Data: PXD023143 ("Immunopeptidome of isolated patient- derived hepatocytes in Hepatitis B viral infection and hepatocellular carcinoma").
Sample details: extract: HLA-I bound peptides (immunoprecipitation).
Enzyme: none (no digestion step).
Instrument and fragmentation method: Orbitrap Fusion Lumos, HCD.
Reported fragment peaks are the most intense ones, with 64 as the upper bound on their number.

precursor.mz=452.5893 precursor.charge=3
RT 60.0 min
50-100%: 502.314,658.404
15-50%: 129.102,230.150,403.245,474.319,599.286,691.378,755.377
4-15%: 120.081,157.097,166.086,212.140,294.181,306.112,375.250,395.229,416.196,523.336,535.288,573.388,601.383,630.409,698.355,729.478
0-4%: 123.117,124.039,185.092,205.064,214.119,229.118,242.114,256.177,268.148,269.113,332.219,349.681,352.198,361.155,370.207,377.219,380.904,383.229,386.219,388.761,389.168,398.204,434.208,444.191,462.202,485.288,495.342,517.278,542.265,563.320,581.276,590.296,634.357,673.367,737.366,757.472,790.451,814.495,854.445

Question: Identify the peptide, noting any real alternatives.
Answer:
* RVFVVGVGM(ox)TKF (prob. 99%)

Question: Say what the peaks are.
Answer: 120.081 (b2-NH3(2+)) | 129.102 (int. VG-CO) | 157.097 (int. VG) | 166.086 (y1) | 205.064 (int. GM(ox)) | 212.140 (int. TK-H2O) | 214.119 (int. GVG) | 230.150 (int. TK) | 256.177 (b2) | 294.181 (y2) | 306.112 (int. GM(ox)T) | 349.681 (y6(2+)) | 361.155 (int. GVGM(ox)) | 375.250 (a3) | 377.219 (y3-H2O) | 386.219 (b3-NH3) | 395.229 (y3) | 403.245 (b3) | 434.208 (int. GM(ox)TK) | 474.319 (a4) | 485.288 (b4-NH3) | 502.314 (b4) | 535.288 (y5-CH4SO) | 542.265 (y4) | 573.388 (a5) | 581.276 (y5-H2O) | 599.286 (y5) | 601.383 (b5) | 630.409 (a6) | 634.357 (y6-CH4SO) | 658.404 (b6) | 691.378 (y7-CH4SO) | 698.355 (y6) | 729.478 (a7) | 737.366 (y7-H2O) | 755.377 (y7) | 757.472 (b7) | 790.451 (y8-CH4SO) | 814.495 (b8) | 854.445 (y8)

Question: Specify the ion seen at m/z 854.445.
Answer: m/z 854.445, ion y8, the last 8 residues (VGVGMTKF), charge 1+.